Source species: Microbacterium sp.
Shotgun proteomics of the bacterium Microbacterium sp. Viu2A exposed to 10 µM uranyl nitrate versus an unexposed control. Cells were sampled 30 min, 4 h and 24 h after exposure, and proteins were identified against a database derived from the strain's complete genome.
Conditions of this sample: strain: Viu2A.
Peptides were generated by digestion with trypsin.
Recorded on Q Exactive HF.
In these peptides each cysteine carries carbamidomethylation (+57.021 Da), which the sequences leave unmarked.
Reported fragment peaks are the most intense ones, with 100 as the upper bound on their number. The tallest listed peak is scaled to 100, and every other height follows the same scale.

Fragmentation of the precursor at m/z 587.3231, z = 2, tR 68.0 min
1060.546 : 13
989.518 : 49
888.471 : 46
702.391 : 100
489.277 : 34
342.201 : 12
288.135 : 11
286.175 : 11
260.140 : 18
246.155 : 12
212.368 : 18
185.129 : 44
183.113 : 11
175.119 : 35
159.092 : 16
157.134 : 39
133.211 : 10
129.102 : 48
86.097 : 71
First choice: LATWNVNSIR
Est. probability: 0.99
Formula: C52H84N16O15
Calculated mass: 1172.6302 Da
Share of listed intensity explained: 81%
Cleavages seen: 6 of 9
Neutral mass: 1172.632 Da
Ions assigned: [(86.097, "imm. L/I"), (157.134, "a2"), (159.092, "imm. W"), (175.119, "y1"), (185.129, "b2"), (260.140, "internal-TW-CO"), (286.175, "b3"), (288.135, "internal-TW"), (489.277, "y4"), (702.391, "y6"), (888.471, "y7"), (989.518, "y8"), (1060.546, "y9")]